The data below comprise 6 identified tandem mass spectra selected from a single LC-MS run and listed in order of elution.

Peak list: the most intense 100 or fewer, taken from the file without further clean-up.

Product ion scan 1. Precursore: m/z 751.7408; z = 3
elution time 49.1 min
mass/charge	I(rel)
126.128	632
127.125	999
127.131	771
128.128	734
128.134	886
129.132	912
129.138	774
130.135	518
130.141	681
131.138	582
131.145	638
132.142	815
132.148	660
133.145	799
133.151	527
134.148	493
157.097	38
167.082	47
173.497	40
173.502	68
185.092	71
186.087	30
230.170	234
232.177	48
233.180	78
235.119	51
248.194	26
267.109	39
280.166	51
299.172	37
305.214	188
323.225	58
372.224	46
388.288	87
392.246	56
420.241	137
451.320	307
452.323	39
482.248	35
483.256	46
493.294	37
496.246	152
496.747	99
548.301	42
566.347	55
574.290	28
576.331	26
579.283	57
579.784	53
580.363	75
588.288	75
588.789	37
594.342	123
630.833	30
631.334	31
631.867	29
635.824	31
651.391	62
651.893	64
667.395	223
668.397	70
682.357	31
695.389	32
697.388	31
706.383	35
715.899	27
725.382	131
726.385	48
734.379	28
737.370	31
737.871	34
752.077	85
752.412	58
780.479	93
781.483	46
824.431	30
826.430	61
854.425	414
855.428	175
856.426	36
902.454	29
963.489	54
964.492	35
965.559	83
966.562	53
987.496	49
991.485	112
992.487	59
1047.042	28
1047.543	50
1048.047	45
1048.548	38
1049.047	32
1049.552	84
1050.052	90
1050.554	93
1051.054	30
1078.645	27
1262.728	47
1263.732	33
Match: [+304.2071]-STTMEHPSLGQLSEK[+304.2071] (prob. 99%)
Molecular formula: C84[13C]14H163N21[15N]4O32S
Monoisotopic mass: 2252.1968 Da
Taxon: Rattus norvegicus
Identified fragments:
127.125  reporter ion
129.132  reporter ion
128.134  reporter ion
132.142  reporter ion
133.145  reporter ion
129.138  reporter ion
127.131  reporter ion
128.128  reporter ion
130.141  reporter ion
132.148  reporter ion
131.145  reporter ion
126.128  reporter ion
131.138  reporter ion
133.151  reporter ion
130.135  reporter ion
134.148  reporter ion
854.425  b5
451.320  y1
667.395  y3
305.214  cleaved tag
855.428  b5 13C
496.246  b6++
725.382  b4
594.342  b3
991.485  b6
496.747  b6++ 13C
780.479  y4
965.559  y6
580.363  y2
588.288  b8++
185.092  int(PS)
668.397  y3 13C
826.430  a5
992.487  b6 13C
579.283  b8-H2O++
392.246  b1
566.347  a3
963.489  a6
966.562  y6 13C
579.784  b8-H2O++ 13C
235.119  int(HP)
726.385  b4 13C
1262.728  y9
167.082  int(PS-H2O)
483.256  int(PSLGQ)
781.483  y4 13C
452.323  y1 13C
267.109  int(EH)
157.097  int(PS-CO)
588.789  b8++ 13C
493.294  b2
299.172  int(LGQ)
856.426  b5 13C2
964.492  a6 13C
737.871  b11++ 13C
1263.732  y9 13C
635.824  b9-H2O++
737.370  b11++
697.388  a4
186.087  int(GQ)
631.867  y9++
1078.645  y7
576.331  b3-H2O

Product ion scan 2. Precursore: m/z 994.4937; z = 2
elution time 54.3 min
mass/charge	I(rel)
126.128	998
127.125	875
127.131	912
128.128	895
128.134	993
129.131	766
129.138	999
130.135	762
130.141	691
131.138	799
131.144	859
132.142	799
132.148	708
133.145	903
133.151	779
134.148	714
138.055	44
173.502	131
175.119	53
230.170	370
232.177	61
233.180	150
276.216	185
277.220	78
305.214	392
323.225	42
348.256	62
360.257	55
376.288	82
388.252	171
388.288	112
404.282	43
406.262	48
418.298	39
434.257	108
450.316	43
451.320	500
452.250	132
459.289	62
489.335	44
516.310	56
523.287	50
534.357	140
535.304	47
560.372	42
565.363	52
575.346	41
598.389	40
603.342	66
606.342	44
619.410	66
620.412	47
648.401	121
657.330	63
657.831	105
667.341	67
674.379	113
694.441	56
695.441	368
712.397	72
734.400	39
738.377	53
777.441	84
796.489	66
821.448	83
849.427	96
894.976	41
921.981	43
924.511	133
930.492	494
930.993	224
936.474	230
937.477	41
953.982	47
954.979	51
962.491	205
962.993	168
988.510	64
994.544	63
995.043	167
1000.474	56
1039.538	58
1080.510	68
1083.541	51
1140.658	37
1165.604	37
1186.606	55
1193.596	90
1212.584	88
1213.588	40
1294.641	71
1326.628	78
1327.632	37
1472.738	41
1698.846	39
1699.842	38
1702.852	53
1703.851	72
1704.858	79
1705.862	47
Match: [+304.2071]-M[+15.9949]AGSAFDFENM[+15.9949]K[+304.2071] (prob. 90%)
Molecular formula: C74[13C]14H136N16[15N]4O27S2
Monoisotopic mass: 1986.9676 Da
Taxon: Rattus norvegicus
Identified fragments:
129.138  reporter ion
126.128  reporter ion
128.134  reporter ion
127.131  reporter ion
133.145  reporter ion
128.128  reporter ion
127.125  reporter ion
131.144  reporter ion
131.138  reporter ion
132.142  reporter ion
133.151  reporter ion
129.131  reporter ion
130.135  reporter ion
134.148  reporter ion
132.148  reporter ion
130.141  reporter ion
451.320  y1
305.214  cleaved tag
936.474  b7-CH4SO
962.491  prec-CH4SO++
962.993  prec-CH4SO++ 13C
534.357  y2-CH4SO
924.511  y5-CH4SO
452.250  b1
648.401  y3-CH4SO
674.379  b5-CH4SO
1212.584  b9-CH4SO
777.441  y4-CH4SO
821.448  b6-CH4SO
1326.628  b10-CH4SO
712.397  y3
667.341  b4
603.342  b4-CH4SO
988.510  y5
459.289  b2-CH4SO
1039.538  y6-CH4SO
1000.474  b7
516.310  b3-CH4SO
1186.606  y7-CH4SO
738.377  b5
1083.541  b8-CH4SO
523.287  b2
937.477  b7-CH4SO 13C
1472.738  y11-CH4SO
1213.588  b9-CH4SO 13C
1327.632  b10-CH4SO 13C

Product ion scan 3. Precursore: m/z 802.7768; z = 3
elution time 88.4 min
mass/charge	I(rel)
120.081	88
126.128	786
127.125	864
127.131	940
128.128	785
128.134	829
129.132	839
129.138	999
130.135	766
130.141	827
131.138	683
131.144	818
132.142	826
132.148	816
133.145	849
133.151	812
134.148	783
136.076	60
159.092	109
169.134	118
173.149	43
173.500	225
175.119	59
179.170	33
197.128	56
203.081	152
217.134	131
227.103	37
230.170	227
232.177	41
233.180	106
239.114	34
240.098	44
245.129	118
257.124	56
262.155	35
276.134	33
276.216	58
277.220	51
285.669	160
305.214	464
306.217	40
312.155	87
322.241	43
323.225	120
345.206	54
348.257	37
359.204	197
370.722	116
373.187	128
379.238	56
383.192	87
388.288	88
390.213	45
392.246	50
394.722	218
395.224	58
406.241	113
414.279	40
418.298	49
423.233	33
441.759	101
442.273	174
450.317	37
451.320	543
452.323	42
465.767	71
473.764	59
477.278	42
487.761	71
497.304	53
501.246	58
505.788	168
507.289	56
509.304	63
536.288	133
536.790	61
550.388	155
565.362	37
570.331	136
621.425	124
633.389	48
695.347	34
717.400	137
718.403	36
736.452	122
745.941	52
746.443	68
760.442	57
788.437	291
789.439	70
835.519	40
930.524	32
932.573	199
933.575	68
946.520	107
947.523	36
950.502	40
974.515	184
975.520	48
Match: [+304.2071]-HQFAWPFQQPVDAVK[+304.2071] (prob. 99%)
Molecular formula: C102[13C]14H170N24[15N]4O27
Monoisotopic mass: 2405.3141 Da
Taxon: Rattus norvegicus
Identified fragments:
129.138  reporter ion
127.131  reporter ion
127.125  reporter ion
133.145  reporter ion
129.132  reporter ion
128.134  reporter ion
130.141  reporter ion
132.142  reporter ion
131.144  reporter ion
132.148  reporter ion
133.151  reporter ion
126.128  reporter ion
128.128  reporter ion
134.148  reporter ion
130.135  reporter ion
131.138  reporter ion
451.320  y1
305.214  cleaved tag
788.437  b4
394.722  b4++
932.573  y6
359.204  b3++
974.515  b5
442.273  b1
285.669  b2++
550.388  y2
717.400  b3
570.331  b2
536.288  b6++
373.187  int(PFQ)
621.425  y3
736.452  y4
159.092  Imm-W
946.520  a5
120.081  Imm-F
383.192  int(PVDA)
312.155  int(PVD)
487.761  b5++
789.439  b4 13C
933.575  y6 13C
536.790  b6++ 13C
395.224  b4++ 13C
501.246  int(PFQQ)
760.442  a4
975.520  b5 13C
452.323  y1 13C
414.279  a1
306.217  cleaved tag 13C
835.519  y5
947.523  a5 13C
718.403  b3 13C

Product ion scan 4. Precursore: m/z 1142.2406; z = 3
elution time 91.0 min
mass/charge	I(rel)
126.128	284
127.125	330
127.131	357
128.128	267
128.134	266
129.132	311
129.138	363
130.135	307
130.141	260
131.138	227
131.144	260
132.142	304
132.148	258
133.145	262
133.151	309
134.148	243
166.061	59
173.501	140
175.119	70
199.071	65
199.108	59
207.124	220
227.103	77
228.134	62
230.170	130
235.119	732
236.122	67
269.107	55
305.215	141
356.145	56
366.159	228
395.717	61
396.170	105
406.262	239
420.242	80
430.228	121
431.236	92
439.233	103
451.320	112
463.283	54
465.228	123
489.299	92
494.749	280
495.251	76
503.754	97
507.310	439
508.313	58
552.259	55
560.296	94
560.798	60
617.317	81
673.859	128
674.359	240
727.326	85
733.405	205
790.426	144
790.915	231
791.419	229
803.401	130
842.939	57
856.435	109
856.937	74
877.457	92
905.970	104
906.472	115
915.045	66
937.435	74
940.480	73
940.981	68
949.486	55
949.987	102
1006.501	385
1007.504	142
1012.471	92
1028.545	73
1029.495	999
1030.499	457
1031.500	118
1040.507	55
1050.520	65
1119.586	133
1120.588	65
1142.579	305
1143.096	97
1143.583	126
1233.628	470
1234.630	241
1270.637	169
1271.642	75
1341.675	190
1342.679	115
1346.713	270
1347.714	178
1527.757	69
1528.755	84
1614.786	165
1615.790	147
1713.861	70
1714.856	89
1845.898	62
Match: [+304.2071]-TTPEGSELNIPHMVSWAQIPEESGVAQGR (prob. 99%)
Molecular formula: C142[13C]7H235N39[15N]2O49S
Monoisotopic mass: 3423.7054 Da
Taxon: Rattus norvegicus
Identified fragments:
1029.495  y10
235.119  int(PH)
1233.628  b9
1030.499  y10 13C
507.310  b2
1006.501  b7
129.138  reporter ion
127.131  reporter ion
127.125  reporter ion
129.132  reporter ion
133.151  reporter ion
130.135  reporter ion
132.142  reporter ion
126.128  reporter ion
1346.713  b10
128.128  reporter ion
128.134  reporter ion
133.145  reporter ion
131.144  reporter ion
130.141  reporter ion
132.148  reporter ion
134.148  reporter ion
1234.630  b9 13C
674.359  y7
406.262  b1
790.915  b12++
791.419  b12++ 13C
366.159  int(PHM)
131.138  reporter ion
207.124  int(PH-CO)
733.405  b4
1341.675  y13
1347.714  b10 13C
1270.637  y12
1614.786  y15
1615.790  y15 13C
790.426  b5
1007.504  b7 13C
305.215  cleaved tag
1119.586  b8
803.401  y8
465.228  int(PHMV)
1031.500  y10 13C2
1342.679  y13 13C
906.472  b14++ 13C
856.435  b13++
905.970  b14++
949.987  b15++ 13C
489.299  b2-H2O
877.457  b6
1012.471  y10-NH3
1714.856  y16 13C
1528.755  y14 13C
227.103  int(PE)
1271.642  y12 13C
856.937  b13++ 13C
940.480  b15-H2O++
175.119  y1
1713.861  y16
1527.757  y14
940.981  b15-H2O++ 13C
236.122  int(PH) 13C
1120.588  b8 13C
228.134  int(LN)
199.108  int(TP)
508.313  b2 13C
356.145  int(PEE)
949.486  b15++
552.259  int(PHMVS)
269.107  int(HM)

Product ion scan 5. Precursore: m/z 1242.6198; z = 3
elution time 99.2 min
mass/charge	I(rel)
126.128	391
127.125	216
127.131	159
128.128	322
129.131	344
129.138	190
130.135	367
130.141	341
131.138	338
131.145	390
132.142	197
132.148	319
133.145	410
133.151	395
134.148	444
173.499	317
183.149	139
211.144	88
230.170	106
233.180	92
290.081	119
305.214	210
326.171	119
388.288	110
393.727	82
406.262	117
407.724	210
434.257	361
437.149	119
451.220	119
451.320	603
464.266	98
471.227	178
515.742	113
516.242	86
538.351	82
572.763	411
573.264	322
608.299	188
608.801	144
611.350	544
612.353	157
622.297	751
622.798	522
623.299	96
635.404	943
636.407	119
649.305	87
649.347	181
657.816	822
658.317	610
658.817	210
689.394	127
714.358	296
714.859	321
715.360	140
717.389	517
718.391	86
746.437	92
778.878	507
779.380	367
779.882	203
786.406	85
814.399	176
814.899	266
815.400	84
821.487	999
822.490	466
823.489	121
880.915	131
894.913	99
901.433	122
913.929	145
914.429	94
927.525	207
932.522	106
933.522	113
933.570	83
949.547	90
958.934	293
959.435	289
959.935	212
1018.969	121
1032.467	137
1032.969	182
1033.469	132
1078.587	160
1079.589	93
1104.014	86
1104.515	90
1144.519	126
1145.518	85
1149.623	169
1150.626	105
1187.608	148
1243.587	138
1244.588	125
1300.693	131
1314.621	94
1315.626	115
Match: [+304.2071]-TQDHDENVALEAC[+57.0215]EFWLTLAEQPIC[+57.0215]K[+304.2071] (prob. 99%)
Molecular formula: C151[13C]14H255N37[15N]4O52S2
Monoisotopic mass: 3724.8362 Da
Taxon: Rattus norvegicus
Identified fragments:
821.487  y4
657.816  b9++
622.297  b8++
658.317  b9++ 13C
451.320  y1
611.350  y2
622.798  b8++ 13C
778.878  b11++
822.490  y4 13C
134.148  reporter ion
572.763  b7++
133.145  reporter ion
133.151  reporter ion
126.128  reporter ion
131.145  reporter ion
130.135  reporter ion
779.380  b11++ 13C
129.131  reporter ion
130.141  reporter ion
131.138  reporter ion
128.128  reporter ion
573.264  b7++ 13C
714.859  b10++ 13C
132.148  reporter ion
714.358  b10++
958.934  b14++
959.435  b14++ 13C
814.899  b12++ 13C
127.125  reporter ion
959.935  b14++ 13C2
658.817  b9++ 13C2
305.214  cleaved tag
779.882  b11++ 13C2
132.142  reporter ion
129.138  reporter ion
1032.969  b15++ 13C
649.347  b3
814.399  b12++
1149.623  y7
1078.587  y6
127.131  reporter ion
612.353  y2 13C
715.360  b10++ 13C2
183.149  int(PI-CO)
1032.467  b15++
1033.469  b15++ 13C2
1144.519  b7
901.433  b5
823.489  y4 13C2
290.081  int(C[+57.0215]E)
437.149  int(C[+57.0215]EF)
451.220  b5++
406.262  b1
1315.626  b20-H2O++
933.522  y5-NH3 13C
515.742  b6++
932.522  y5-NH3
1150.626  y7 13C
623.299  b8++ 13C2
1314.621  b9
1079.589  y6 13C
949.547  y5
211.144  int(PI)
649.305  b9-NH3++
516.242  b6++ 13C
786.406  b4
1145.518  b7 13C
815.400  b12++ 13C2

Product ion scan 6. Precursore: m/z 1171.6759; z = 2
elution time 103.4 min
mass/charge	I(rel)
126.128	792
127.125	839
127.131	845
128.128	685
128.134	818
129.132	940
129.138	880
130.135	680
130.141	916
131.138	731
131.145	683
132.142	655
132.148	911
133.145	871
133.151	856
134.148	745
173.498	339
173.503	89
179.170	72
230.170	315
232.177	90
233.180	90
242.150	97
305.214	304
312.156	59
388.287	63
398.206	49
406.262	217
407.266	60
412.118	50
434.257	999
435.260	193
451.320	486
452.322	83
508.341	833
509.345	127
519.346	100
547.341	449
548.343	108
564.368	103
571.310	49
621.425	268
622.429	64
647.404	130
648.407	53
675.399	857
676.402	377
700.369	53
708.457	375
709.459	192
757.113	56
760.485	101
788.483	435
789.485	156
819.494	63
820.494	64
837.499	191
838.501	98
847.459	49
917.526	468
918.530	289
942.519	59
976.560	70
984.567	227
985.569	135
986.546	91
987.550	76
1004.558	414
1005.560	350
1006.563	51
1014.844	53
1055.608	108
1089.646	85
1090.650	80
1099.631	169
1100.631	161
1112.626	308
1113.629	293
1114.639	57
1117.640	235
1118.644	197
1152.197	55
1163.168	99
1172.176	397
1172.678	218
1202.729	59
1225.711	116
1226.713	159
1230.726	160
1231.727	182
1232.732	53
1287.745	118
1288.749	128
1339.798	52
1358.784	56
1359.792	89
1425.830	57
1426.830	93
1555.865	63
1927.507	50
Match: [+304.2071]-ELQLESLLGAFESLGK[+304.2071] (prob. 99%)
Molecular formula: C94[13C]14H178N20[15N]4O32
Monoisotopic mass: 2341.3390 Da
Taxon: Rattus norvegicus
Identified fragments:
434.257  b1
129.132  reporter ion
130.141  reporter ion
132.148  reporter ion
129.138  reporter ion
133.145  reporter ion
675.399  b3
133.151  reporter ion
127.131  reporter ion
127.125  reporter ion
508.341  y2
128.134  reporter ion
126.128  reporter ion
134.148  reporter ion
131.138  reporter ion
128.128  reporter ion
131.145  reporter ion
130.135  reporter ion
132.142  reporter ion
451.320  y1
917.526  b5
547.341  b2
788.483  b4
1004.558  b6
676.402  b3 13C
708.457  y4
1005.560  b6 13C
1112.626  y8
305.214  cleaved tag
1113.629  y8 13C
918.530  b5 13C
621.425  y3
1117.640  b7
984.567  y6
406.262  a1
1118.644  b7 13C
435.260  b1 13C
709.459  y4 13C
837.499  y5
1231.727  b8 13C
1099.631  b7-H2O
1100.631  b7-H2O 13C
1230.726  b8
1226.713  y9 13C
789.485  b4 13C
985.569  y6 13C
647.404  a3
1288.749  b9 13C
509.345  y2 13C
1287.745  b9
1225.711  y9
1055.608  y7
548.343  b2 13C
760.485  a4
519.346  a2
1163.168  prec-NH3++
838.501  y5 13C
242.150  int(LQ)
1426.830  y11 13C
986.546  b6-H2O
1359.792  b10 13C
1089.646  a7
452.322  y1 13C
1090.650  a7 13C
987.550  b6-H2O 13C
976.560  a6
820.494  y5-H2O 13C
622.429  y3 13C
819.494  y5-H2O
407.266  a1 13C
1202.729  a8
1425.830  y11
1114.639  y8 13C2
1358.784  b10
1232.732  b8 13C2
648.407  a3 13C
1006.563  b6 13C2

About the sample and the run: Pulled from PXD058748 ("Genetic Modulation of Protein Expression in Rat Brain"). The analysed material came from Rattus norvegicus. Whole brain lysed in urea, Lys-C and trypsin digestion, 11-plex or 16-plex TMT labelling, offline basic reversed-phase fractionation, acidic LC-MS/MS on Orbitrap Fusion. Conditions of this sample: material: whole brain. The protease used was trypsin. Setup: Orbitrap Fusion, HCD.